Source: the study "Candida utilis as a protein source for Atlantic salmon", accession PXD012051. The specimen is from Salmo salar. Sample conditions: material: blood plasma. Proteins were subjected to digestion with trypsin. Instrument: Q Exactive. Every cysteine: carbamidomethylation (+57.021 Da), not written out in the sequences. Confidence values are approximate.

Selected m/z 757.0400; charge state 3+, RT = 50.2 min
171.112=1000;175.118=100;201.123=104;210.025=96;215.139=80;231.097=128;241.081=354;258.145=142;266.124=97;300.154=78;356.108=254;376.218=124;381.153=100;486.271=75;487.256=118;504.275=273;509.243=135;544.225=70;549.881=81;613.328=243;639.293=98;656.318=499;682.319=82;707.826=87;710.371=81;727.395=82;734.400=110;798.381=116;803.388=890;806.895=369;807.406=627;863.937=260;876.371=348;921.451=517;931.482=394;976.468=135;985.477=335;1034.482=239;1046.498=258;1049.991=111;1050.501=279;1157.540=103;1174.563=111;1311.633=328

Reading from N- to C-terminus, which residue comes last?
K, lysine.

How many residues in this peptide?
Length: 20 residues.

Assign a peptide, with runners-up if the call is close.
GLEEDITSIHQDKPSDQTQK
Confidence: secure

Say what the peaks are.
{"b2": 171.112, "internal-SI": 201.123, "internal-IT": 215.139, "y2-NH3": 258.145, "internal-HQ": 266.124, "b3": 300.154, "y3": 376.218, "internal-HQD": 381.153, "y4-H2O": 486.271, "y4-NH3": 487.256, "y4": 504.275, "internal-HQDK": 509.243, "b5": 544.225, "b6-H2O": 639.293, "y11²⁺": 656.318, "y14-NH3²⁺": 798.381, "y7": 803.388, "y14²⁺": 806.895, "y8": 931.482, "y17-H2O²⁺": 976.468, "y17²⁺": 985.477, "y9": 1046.498, "y18²⁺": 1049.991, "y10-NH3": 1157.540, "y10": 1174.563, "y11": 1311.633}

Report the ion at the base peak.
m/z 171.112 is assigned as b2, that is, the first 2 residues (GL), charge 1+.

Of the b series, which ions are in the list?
b2, b3 and b5.

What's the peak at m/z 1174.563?
Ion y10 is the peak at m/z 1174.563: the last 10 residues (QDKPSDQTQK), charge 1+.

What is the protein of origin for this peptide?
Olfactomedin-4 (si:ch211-194m7.8, A0A1S3KM81), residues 112 to 131.